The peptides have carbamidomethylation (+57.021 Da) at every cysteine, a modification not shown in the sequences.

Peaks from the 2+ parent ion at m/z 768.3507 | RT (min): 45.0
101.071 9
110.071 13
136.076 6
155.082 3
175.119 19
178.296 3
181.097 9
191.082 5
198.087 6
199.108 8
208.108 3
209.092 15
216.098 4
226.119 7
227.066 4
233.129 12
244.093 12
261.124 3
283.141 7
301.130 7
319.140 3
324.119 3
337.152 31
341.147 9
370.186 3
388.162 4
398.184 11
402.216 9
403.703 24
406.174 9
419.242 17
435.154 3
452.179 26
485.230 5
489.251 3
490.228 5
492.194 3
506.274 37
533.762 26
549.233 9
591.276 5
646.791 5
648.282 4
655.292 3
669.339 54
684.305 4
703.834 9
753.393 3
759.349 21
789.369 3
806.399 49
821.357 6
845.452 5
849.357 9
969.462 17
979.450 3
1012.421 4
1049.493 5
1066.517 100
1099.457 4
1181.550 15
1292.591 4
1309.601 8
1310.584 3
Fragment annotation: [(175.119, "y1 +R"), (419.242, "y3 +PF"), (506.274, "y4 +S"), (669.339, "y5 +Y"), (806.399, "y6 +H"), (403.703, "y6++"), (969.462, "y7 +Y"), (485.230, "y7++"), (1066.517, "y8 +P"), (533.762, "y8++"), (1181.550, "y9 +D"), (591.276, "y9++"), (1309.601, "y10 +Q"), (703.834, "y11++ +P"), (402.216, "y3-NH3"), (489.251, "y4-NH3"), (789.369, "y6-NH3"), (1049.493, "y8-NH3"), (646.791, "y10-NH3++"), (209.092, "b2-H2O"), (337.152, "b3-H2O"), (452.179, "b4-H2O"), (549.233, "b5-H2O"), (849.357, "b7-H2O"), (1012.421, "b8-H2O"), (1099.457, "b9-H2O"), (199.108, "a2"), (759.349, "precursor-H2O++"), (216.098, "internal QD-CO"), (226.119, "internal PQ"), (233.129, "internal PY-CO"), (244.093, "internal QD"), (261.124, "internal PY"), (301.130, "internal YH"), (341.147, "internal PQD"), (388.162, "internal HYS"), (398.184, "internal PYH"), (648.282, "internal PYHYS"), (101.071, "immonium Q"), (110.071, "immonium H"), (136.076, "immonium Y")]
Candidate peptides:
- EPQDPYHYSPFR (0.99)
Share of listed intensity explained: 87% | Backbone bonds with an ion: 10 of 11 | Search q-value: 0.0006 | Source protein: Clusterin (CLU, A0A6J2DAG9) | Location: 198-209 | Taxon: Zalophus californianus | Observed mass: 1534.687 Da | Order taken from the database: P10-F11

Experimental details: Derived from Zalophus californianus. Recorded for this sample: material: plasma, undepleted. The sample was digested using trypsin. Recorded on Orbitrap Fusion Lumos.